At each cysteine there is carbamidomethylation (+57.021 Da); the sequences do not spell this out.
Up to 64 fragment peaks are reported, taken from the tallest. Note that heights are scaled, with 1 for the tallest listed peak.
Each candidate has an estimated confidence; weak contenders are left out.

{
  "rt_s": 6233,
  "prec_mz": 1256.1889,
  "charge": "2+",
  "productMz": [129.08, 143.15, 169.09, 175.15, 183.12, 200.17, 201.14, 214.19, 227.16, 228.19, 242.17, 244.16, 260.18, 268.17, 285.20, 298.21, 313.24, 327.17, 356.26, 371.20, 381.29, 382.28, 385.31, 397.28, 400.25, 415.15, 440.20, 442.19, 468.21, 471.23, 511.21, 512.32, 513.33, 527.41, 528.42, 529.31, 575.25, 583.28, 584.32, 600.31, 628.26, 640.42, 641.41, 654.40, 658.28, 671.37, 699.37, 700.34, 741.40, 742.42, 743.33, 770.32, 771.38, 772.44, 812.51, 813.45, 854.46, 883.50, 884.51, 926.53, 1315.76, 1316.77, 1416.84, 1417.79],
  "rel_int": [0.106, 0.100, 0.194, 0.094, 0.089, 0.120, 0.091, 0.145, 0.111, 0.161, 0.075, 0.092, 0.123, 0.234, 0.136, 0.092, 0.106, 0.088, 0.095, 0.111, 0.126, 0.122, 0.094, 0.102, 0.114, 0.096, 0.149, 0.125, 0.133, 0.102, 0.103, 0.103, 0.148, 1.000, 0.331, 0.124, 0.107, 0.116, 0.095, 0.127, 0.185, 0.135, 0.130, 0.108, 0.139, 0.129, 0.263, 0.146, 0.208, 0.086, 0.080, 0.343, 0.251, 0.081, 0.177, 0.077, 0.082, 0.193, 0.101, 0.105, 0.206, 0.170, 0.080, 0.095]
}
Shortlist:
1) AAAVEADAALLVTPEYNATIPAVLK | confident, 99%
Modified residues: none
Formula: C114H187N27O36
Precursor mass error: +0.0 ppm
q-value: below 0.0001
Source protein: NADPH-dependent FMN reductase (MSMEI_0987, I7FIU5)
Precursor neutral mass: 2510.363 Da
Residues whose order the peaks leave open: L11-V12, P14-Y16, P21-V23, L24-K25
Ion assignments: 129.08 y(1)-H2O+ | 143.15 b(2)+ | 214.19 b(3)+ | 242.17 y(2)-H2O+ | 260.18 y(2)+ | 285.20 a(4)+ | 313.24 b(4)+ | 442.19 b(5)+ | 513.33 b(6)+ | 527.41 y(5)+ | 528.42 y(5)+ 13C | 600.31 a(7)+ | 628.26 b(7)+ | 640.42 y(6)+ | 671.37 a(8)+ | 699.37 b(8)+ | 700.34 b(8)+ 13C | 741.40 y(7)+ | 770.32 b(9)+ | 812.51 y(8)+ | 813.45 y(8)+ 13C | 883.50 b(10)+ | 884.51 b(10)+ 13C | 926.53 y(9)+ | 1315.76 y(12)+ | 1316.77 y(12)+ 13C | 1416.84 y(13)+

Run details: Sampled organism(s): Mycolicibacterium smegmatis. Sample conditions: material: whole cells; medium: Middlebrook 7H9; time: mid-exponential phase (OD600 0.8); genotype: wild type. Enzymatic digestion was performed using trypsin. Analysis was carried out on Orbitrap Fusion. The fragment scans are low resolution (about ±0.5 m/z).